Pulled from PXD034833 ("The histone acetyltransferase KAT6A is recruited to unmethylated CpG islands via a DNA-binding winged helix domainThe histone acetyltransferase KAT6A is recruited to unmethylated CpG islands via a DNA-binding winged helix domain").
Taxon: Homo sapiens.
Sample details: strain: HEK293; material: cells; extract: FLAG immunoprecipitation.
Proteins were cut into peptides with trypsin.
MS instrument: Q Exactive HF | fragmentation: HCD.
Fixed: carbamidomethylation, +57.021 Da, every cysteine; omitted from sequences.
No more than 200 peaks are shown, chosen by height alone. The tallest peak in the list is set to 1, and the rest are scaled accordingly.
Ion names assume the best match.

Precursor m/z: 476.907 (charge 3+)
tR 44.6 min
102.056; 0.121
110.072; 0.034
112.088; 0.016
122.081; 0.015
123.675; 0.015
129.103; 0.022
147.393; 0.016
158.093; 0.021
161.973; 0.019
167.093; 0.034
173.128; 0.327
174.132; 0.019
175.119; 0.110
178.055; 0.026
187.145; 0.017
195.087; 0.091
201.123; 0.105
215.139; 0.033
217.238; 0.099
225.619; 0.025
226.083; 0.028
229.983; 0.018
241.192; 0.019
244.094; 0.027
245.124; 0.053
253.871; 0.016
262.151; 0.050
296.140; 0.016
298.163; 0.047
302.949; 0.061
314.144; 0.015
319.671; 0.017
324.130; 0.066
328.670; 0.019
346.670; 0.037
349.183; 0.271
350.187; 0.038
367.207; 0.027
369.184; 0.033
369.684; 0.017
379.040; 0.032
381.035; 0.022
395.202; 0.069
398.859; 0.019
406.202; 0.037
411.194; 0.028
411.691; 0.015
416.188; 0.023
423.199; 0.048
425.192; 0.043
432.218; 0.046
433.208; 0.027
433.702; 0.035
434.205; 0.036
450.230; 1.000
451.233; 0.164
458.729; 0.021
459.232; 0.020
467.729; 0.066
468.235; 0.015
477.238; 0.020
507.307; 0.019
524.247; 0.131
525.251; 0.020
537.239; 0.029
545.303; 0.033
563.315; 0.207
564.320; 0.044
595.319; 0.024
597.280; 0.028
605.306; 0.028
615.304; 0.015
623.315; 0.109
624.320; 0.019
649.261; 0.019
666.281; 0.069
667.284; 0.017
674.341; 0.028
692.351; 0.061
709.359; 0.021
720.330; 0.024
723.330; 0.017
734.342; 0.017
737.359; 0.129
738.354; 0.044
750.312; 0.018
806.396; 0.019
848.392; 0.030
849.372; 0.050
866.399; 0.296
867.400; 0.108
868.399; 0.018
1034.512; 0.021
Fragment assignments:
175.119	y1 +R
262.151	y2 +S
349.183	y3 +S
450.230	y4 +T
225.619	y4++
563.315	y5 +L
692.351	y6 +E
806.396	y7 +N
1034.512	y9 +EV
201.123	b2 +SL
395.202	b4 +GH
524.247	b5 +E
623.315	b6 +V
737.359	b7 +N
369.184	b7++
866.399	b8 +E
433.702	b8++
158.093	y1-NH3
245.124	y2-NH3
432.218	y4-H2O
433.208	y4-NH3
545.303	y5-H2O
674.341	y6-H2O
605.306	b6-H2O
720.330	b7-NH3
848.392	b8-H2O
849.372	b8-NH3
425.192	b8-NH3++
173.128	a2
367.207	a4
595.319	a6
709.359	a7
167.093	GH-CO internal
187.145	LT-CO internal
195.087	GH internal
215.139	LT internal
226.083	NE-H2O internal
244.094	NE internal
324.130	GHE internal
423.199	GHEV internal
102.056	immonium E
110.072	immonium H
112.088	immonium R-NH3
174.132	a2 isotope
350.187	y3 isotope
369.684	b7++ isotope
434.205	b8++ isotope
451.233	y4 isotope
525.251	b5 isotope
564.320	y5 isotope
624.320	b6 isotope
867.400	b8 isotope
868.399	b8 2nd isotope
Candidates, best first: {"SLGHEVNELTSSR": "99%"}
Calculated mass: 1427.7005 Da; Share of listed intensity explained: 80%; Backbone bonds with an ion: 10 of 12; Protein: Girdin (CCDC88A, Q3V6T2); Neutral mass: 1427.699 Da; Residues the ladder does not order: S1-L2, G3-H4